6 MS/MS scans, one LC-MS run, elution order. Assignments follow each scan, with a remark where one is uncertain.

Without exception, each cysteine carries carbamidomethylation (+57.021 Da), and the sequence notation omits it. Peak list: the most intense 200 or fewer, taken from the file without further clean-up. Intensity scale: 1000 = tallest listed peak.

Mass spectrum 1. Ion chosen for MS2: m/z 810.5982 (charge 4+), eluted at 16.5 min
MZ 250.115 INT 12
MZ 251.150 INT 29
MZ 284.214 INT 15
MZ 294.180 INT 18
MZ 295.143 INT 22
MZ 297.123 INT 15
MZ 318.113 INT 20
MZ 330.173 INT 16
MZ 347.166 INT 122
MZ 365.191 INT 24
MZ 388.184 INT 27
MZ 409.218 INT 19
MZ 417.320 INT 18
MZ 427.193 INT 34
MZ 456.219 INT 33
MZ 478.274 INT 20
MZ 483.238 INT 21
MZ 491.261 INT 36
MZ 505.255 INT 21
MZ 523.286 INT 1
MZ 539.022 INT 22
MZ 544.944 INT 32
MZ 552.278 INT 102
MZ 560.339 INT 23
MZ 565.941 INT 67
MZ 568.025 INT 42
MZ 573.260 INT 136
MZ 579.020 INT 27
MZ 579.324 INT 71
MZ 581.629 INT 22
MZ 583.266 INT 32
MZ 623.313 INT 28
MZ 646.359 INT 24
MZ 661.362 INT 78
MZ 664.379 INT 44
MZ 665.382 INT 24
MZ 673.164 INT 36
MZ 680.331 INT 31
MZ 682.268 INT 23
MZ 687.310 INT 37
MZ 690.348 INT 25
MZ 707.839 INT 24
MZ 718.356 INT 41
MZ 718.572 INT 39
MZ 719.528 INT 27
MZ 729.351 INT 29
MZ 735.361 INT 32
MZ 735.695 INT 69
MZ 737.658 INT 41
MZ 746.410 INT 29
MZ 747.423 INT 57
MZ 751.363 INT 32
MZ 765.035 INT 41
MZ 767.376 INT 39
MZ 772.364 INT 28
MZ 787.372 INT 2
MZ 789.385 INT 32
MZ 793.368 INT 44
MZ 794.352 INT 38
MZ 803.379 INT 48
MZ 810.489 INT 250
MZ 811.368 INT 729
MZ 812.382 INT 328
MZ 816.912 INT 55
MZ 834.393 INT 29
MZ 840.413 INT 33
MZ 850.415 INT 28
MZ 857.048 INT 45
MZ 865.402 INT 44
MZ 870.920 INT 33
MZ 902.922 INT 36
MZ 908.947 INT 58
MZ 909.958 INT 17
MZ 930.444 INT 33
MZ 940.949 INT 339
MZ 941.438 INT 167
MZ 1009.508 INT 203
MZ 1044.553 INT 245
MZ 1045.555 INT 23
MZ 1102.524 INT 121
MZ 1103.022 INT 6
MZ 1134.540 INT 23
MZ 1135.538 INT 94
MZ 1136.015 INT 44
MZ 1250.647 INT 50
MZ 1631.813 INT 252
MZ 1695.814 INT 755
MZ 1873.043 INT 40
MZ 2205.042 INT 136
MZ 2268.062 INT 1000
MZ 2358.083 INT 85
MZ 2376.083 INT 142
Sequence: no reliable match

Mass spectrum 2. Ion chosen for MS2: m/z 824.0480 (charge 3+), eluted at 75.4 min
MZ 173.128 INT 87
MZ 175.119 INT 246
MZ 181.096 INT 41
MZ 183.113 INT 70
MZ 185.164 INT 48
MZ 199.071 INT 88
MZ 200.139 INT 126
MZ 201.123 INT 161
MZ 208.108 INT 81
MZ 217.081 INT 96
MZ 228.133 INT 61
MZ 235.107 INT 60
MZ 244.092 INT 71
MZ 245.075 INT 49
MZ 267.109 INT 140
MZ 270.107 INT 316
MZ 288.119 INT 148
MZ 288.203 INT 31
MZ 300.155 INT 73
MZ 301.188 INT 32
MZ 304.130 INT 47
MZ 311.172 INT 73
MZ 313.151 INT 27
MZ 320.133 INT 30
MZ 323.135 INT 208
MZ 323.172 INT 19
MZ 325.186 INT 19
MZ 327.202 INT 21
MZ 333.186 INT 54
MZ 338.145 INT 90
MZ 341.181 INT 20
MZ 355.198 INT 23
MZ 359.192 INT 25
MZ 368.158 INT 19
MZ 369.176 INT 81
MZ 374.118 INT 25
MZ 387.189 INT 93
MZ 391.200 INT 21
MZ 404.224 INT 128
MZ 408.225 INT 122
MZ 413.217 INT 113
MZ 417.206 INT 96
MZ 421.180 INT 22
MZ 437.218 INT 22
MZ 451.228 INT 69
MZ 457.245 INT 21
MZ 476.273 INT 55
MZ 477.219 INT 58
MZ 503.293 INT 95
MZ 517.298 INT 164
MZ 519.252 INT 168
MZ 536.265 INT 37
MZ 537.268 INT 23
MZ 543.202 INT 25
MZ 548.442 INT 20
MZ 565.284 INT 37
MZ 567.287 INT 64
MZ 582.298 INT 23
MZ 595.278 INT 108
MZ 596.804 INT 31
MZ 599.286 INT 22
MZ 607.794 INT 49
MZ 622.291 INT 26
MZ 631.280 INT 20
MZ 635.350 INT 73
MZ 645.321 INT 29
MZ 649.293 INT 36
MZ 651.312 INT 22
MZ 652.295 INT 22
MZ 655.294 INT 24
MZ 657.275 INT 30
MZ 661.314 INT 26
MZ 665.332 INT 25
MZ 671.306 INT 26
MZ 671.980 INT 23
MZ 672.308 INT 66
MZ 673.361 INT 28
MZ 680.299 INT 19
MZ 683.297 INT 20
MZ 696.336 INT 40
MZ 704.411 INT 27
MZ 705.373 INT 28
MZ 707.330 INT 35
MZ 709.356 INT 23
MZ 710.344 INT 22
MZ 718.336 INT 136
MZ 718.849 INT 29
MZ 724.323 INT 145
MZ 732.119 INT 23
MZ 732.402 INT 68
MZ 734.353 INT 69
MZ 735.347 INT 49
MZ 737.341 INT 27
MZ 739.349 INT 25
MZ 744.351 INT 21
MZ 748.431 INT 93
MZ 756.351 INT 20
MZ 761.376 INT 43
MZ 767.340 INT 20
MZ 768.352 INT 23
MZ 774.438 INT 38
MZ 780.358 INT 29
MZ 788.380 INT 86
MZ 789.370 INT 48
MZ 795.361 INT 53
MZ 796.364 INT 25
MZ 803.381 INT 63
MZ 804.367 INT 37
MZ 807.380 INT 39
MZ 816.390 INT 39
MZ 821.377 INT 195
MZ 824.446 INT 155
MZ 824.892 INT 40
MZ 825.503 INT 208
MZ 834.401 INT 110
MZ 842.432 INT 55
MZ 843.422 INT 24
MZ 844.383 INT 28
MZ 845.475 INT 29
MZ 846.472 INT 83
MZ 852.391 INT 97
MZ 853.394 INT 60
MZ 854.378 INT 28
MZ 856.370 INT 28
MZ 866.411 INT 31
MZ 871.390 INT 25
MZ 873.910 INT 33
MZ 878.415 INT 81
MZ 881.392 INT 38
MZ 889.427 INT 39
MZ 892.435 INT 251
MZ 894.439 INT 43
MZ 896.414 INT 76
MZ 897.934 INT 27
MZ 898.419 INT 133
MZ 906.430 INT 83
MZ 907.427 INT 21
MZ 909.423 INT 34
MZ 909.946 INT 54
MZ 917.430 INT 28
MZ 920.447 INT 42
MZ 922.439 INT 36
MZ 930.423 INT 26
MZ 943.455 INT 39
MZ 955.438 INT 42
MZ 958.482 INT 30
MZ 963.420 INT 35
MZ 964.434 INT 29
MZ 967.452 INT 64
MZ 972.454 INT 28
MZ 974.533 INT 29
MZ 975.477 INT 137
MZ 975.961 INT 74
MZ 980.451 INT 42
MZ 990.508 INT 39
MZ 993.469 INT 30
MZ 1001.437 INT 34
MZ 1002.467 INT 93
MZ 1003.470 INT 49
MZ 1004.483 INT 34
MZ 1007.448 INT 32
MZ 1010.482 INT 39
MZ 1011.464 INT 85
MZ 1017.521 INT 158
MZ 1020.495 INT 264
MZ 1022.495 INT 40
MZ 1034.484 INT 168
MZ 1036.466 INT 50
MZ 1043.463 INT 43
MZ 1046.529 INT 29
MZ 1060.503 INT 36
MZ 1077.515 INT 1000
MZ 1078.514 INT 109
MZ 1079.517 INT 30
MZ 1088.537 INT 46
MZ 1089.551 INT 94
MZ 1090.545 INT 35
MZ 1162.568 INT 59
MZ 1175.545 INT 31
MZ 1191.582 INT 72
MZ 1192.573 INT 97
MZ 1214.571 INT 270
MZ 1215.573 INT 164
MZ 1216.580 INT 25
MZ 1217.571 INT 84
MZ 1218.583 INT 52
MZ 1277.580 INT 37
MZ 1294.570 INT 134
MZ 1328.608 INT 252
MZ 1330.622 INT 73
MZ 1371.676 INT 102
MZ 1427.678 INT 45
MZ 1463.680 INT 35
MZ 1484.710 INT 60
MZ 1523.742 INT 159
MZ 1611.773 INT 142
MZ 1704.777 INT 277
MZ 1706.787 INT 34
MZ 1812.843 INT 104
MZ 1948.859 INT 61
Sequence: no reliable match
A peptide near this m/z would explain some peaks: QPNITVLPSNEDKNVSGCPSSVK (3+), giving y5 517.298 | y7 734.353 | y8 821.377 | y9 920.447 | y16 1704.777

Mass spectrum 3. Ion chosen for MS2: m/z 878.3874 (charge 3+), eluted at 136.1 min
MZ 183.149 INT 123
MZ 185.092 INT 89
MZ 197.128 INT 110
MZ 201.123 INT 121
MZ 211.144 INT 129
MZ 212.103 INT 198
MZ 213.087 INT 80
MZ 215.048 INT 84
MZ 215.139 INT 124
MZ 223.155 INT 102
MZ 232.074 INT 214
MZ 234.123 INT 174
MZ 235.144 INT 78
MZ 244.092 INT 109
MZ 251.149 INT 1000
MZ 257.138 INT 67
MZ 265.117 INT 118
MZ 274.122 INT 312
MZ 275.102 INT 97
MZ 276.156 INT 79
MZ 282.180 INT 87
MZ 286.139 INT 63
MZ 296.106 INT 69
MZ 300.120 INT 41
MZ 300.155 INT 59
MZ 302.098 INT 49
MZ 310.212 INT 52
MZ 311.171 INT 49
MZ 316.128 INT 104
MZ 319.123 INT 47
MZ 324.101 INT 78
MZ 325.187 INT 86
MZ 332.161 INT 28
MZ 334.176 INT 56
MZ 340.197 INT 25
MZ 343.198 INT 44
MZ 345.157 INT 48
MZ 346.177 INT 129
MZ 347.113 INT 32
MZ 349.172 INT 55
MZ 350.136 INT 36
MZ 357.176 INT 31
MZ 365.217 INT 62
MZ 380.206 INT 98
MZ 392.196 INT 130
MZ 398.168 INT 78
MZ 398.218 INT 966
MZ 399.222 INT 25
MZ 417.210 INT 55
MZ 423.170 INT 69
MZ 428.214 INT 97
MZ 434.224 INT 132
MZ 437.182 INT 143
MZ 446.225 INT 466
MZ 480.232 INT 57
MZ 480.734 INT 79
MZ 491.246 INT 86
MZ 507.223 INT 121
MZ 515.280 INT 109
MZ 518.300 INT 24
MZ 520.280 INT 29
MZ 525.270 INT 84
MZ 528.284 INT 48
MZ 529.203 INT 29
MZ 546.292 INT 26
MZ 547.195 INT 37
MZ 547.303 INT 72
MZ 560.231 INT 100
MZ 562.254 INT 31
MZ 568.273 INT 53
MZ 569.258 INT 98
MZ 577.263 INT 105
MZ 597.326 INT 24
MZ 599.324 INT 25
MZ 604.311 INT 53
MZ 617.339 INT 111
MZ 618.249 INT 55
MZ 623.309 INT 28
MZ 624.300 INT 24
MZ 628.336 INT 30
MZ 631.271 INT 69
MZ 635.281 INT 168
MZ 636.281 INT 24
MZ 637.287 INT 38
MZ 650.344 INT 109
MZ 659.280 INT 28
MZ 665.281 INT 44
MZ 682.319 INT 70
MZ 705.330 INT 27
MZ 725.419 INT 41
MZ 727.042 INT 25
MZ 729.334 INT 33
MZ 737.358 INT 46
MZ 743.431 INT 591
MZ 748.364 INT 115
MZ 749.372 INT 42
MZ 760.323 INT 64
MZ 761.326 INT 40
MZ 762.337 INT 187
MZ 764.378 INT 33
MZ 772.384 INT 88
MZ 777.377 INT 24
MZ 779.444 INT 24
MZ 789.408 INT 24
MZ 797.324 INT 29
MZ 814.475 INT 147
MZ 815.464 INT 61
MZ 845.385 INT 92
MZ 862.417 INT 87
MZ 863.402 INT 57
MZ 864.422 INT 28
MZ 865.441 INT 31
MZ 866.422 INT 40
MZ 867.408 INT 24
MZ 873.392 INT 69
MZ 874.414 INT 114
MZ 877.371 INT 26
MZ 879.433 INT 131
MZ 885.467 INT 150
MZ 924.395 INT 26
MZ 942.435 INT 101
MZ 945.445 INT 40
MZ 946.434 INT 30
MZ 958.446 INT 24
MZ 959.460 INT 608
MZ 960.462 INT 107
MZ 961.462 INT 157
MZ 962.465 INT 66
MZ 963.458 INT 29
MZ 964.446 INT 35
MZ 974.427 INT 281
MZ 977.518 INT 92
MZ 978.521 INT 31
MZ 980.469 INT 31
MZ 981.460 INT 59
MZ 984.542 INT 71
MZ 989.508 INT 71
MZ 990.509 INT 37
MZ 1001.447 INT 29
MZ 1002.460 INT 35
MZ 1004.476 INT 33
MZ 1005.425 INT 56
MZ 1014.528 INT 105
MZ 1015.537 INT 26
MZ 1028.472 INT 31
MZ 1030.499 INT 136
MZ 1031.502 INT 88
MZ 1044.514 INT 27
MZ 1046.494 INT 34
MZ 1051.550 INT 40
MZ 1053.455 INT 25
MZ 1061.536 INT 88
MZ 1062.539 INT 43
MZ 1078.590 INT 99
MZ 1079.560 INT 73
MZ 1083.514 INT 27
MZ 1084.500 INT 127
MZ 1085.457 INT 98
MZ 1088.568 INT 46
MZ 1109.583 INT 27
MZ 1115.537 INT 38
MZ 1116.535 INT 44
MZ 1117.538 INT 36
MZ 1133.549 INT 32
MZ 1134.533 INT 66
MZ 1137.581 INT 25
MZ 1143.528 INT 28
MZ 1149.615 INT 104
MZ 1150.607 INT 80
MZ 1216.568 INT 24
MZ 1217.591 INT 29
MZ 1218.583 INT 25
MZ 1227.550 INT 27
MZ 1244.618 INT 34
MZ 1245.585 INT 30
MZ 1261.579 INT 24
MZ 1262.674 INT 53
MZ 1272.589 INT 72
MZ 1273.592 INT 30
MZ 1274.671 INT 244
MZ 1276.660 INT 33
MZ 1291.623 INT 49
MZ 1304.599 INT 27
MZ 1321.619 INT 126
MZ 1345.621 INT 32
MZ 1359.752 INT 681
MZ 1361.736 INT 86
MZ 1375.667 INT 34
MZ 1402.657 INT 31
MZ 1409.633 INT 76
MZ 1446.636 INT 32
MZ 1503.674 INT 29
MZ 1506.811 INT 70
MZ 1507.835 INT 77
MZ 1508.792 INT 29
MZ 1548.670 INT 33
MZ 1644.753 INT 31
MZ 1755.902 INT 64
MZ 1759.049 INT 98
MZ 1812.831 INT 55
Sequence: no confident match

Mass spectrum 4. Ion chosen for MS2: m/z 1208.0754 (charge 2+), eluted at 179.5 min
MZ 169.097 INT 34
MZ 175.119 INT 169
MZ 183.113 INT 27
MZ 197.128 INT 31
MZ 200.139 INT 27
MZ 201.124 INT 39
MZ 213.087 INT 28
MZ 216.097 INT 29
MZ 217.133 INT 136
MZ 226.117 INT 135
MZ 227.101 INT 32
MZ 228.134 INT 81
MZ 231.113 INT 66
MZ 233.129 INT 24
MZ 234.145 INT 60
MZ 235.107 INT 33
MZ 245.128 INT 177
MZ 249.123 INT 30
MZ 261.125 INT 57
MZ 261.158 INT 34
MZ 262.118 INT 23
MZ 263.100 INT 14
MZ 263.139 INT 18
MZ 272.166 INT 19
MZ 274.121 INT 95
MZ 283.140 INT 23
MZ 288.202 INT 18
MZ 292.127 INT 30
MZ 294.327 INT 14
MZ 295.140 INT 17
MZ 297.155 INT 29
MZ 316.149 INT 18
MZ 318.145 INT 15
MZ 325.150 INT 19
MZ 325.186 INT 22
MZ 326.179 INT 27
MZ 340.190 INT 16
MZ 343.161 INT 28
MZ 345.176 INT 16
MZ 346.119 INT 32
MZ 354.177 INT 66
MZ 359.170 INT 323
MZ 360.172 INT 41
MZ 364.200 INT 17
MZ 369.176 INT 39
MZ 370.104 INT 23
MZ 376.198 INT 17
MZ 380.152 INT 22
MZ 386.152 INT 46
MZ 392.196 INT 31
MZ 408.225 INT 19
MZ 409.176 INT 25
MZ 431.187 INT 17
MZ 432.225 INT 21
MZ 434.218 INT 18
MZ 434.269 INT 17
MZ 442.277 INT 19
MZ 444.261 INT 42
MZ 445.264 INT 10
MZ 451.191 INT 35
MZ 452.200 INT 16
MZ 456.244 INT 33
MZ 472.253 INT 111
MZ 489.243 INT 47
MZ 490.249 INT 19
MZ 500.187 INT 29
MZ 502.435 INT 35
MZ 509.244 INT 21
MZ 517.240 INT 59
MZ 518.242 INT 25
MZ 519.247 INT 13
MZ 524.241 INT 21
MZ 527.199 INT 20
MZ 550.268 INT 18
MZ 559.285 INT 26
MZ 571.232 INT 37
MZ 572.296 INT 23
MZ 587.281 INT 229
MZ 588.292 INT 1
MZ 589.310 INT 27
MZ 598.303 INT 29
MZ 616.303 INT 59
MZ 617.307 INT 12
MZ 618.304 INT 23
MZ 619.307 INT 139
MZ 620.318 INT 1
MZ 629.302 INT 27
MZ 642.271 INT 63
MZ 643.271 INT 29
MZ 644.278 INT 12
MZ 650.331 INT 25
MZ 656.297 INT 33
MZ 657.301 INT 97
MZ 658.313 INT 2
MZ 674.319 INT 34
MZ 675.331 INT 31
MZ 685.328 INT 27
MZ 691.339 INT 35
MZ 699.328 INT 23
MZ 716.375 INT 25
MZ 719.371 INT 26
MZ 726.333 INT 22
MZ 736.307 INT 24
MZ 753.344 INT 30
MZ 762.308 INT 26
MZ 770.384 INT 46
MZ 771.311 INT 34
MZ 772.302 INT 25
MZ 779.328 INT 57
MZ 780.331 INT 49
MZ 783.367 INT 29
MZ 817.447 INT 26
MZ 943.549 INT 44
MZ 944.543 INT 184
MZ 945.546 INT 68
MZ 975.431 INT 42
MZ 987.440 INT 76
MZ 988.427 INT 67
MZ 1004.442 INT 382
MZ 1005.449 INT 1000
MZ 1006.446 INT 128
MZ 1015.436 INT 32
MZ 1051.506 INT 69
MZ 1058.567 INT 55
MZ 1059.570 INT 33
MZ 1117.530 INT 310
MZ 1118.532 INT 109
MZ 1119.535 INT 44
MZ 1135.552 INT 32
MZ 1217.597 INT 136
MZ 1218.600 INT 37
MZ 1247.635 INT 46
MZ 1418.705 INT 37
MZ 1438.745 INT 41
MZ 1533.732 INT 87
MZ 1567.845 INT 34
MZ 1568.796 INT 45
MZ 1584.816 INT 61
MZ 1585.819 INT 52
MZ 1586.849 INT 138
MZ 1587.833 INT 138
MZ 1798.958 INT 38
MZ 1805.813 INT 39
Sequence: no peptide assigned
A peptide near this m/z would explain some peaks: GPAGAYVVNPGSVWNGPELLSSLK (2+), giving b3 226.117 | b4 283.140 | b5 354.177 | b6 517.240 | y9 943.549

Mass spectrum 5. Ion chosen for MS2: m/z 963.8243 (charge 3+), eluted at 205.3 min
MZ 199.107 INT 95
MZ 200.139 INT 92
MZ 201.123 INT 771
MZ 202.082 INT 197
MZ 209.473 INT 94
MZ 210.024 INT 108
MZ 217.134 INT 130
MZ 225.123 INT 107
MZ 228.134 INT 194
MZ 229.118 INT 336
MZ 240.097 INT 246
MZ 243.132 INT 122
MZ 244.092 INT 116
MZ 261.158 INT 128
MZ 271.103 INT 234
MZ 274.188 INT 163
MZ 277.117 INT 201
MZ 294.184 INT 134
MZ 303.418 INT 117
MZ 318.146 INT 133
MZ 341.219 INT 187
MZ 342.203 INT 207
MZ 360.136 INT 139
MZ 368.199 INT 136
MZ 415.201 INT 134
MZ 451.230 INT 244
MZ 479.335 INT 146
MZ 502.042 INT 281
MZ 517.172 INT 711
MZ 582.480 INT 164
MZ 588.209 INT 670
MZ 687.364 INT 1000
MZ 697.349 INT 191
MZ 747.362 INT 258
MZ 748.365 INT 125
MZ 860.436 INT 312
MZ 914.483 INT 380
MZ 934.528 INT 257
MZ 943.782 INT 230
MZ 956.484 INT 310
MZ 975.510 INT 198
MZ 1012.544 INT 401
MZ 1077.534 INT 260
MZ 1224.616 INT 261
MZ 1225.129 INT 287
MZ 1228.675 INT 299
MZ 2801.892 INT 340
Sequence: none found

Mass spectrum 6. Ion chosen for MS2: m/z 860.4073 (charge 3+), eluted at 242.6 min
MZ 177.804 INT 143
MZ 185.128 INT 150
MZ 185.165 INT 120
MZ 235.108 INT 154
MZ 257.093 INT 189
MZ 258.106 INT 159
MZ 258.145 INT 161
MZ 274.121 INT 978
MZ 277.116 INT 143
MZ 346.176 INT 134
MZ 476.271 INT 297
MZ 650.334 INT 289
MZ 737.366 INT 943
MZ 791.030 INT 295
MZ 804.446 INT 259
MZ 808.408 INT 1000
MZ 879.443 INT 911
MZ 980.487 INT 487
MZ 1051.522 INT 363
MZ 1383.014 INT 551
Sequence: unknown

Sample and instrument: Organism: Schistosoma mansoni. The sample: material: male posterior third (back end); time: adult, 45 days after mouse infection; sex: male. The protease used was trypsin.